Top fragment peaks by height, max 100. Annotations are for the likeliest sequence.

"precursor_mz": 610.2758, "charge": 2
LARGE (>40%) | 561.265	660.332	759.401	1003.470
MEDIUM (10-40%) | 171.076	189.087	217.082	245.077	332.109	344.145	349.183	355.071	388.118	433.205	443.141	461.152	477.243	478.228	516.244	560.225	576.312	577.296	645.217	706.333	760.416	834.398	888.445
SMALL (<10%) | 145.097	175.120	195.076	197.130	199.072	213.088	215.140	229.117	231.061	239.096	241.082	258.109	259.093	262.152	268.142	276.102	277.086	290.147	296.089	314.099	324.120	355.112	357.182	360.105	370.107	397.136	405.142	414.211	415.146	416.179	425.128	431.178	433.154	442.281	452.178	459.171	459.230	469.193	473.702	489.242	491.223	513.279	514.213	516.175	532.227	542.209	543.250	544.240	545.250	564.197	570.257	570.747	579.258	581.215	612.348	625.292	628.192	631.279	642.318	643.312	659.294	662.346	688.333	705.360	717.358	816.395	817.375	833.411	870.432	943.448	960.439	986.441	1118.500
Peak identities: 433.21 y3; 561.27 y4; 660.33 y5; 759.40 y6; 888.45 y7; 1003.47 y8; 1118.50 y9; 217.08 b2; 332.11 b3; 461.15 b4; 560.23 b5; 659.29 b6; 943.45 b8; 259.09 y2-H2O; 416.18 y3-NH3; 543.25 y4-H2O; 544.24 y4-NH3; 642.32 y5-H2O; 643.31 y5-NH3; 870.43 y7-H2O; 986.44 y8-NH3; 199.07 b2-H2O; 314.10 b3-H2O; 443.14 b4-H2O; 542.21 b5-H2O; 189.09 a2; 532.23 a5; 229.12 EV internal; 231.06 DD internal; 245.08 DE internal; 344.15 DEV internal; 360.11 DDE internal; 414.21 QRE internal; 459.17 DDEV internal; 513.28 VQRE internal
Match: TDDEVVQREE
Estimated confidence: high, 99%
Modifications: none
Calculated monoisotopic mass: 1218.5364 Da
Precursor error: +0.5 ppm
Explained intensity: 59%
Backbone bonds with an ion: 8 of 9
Protein: Endoplasmin (HSP90B1, P14625)
Taxon: Homo sapiens
Precursor neutral mass: 1218.537 Da
Order not fixed by the main ion series: none

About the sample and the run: The sample analysed here came from Homo sapiens. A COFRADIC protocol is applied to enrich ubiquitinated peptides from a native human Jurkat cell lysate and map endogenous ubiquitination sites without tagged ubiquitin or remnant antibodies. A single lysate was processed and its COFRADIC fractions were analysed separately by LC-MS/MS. The sample: run type: fraction series; strain: Jurkat; material: cell lysate; extract: ubiquitinated peptides (COFRADIC enrichment); method: Q Exactive. The experiment used HCD for fragmentation.